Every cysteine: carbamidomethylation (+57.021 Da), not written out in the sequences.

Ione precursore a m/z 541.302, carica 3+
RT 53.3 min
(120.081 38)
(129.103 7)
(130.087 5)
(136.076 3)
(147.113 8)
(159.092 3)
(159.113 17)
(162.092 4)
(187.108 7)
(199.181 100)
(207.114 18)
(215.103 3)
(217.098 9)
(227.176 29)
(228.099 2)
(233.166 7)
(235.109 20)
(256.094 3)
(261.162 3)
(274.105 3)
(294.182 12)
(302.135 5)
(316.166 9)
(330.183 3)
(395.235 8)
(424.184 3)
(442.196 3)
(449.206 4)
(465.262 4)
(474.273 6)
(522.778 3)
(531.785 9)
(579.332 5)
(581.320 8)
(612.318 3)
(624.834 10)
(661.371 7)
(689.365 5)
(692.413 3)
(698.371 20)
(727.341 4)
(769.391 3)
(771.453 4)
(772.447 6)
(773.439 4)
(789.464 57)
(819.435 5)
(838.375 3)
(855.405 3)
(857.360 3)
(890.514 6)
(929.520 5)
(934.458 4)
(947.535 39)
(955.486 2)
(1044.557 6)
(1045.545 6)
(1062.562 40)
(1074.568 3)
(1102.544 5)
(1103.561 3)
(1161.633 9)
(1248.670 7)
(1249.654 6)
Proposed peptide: IIFSVDGTPIREFK - very high
Elemental formula: C76H120N18O21
Share of listed intensity explained: 87%
Neutral mass: 1620.884 Da
Residues the ladder does not order: R11-E12
Fragment assignments: 199.18 = a2, 789.46 = y6, 1062.56 = y9, 947.54 = y8, 120.08 = imm. F, 227.18 = b2, 235.11 = int(FS), 698.37 = y12²⁺, 207.11 = int(FS-CO), 159.11 = int(SV-CO), 294.18 = y2, 624.83 = y11²⁺, 531.79 = y9²⁺, 217.10 = int(FS-H2O), 1161.63 = y10, 147.11 = y1, 581.32 = y10²⁺, 395.24 = y6²⁺, 187.11 = int(SV), 129.10 = y1-H2O, 1248.67 = y11, 233.17 = int(IF-CO), 474.27 = y8²⁺, 890.51 = y7, 1045.55 = y9-NH3, 1044.56 = y9-H2O, 772.45 = y6-NH3, 579.33 = y4, 689.37 = y12-H2O²⁺, 130.09 = y1-NH3, 302.14 = int(SVD), 929.52 = y8-H2O, 449.21 = int(FSVD), 771.45 = y6-H2O, 465.26 = y8-H2O²⁺, 261.16 = int(IF), 522.78 = y9-H2O²⁺, 274.11 = int(DGT), 215.10 = int(VD), 692.41 = y5, 256.09 = int(DGT-H2O)

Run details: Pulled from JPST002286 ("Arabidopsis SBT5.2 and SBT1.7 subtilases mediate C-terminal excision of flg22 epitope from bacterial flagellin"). Recorded for this sample: organism: Arabidopsis thaliana; strain: Columbia; material: submerged culture medium; genotype: wild type; medium: B5 liquid medium with 1% sucrose; extract: Lys-C/trypsin digest. Digest: trypsin. Setup: Q Exactive, HCD.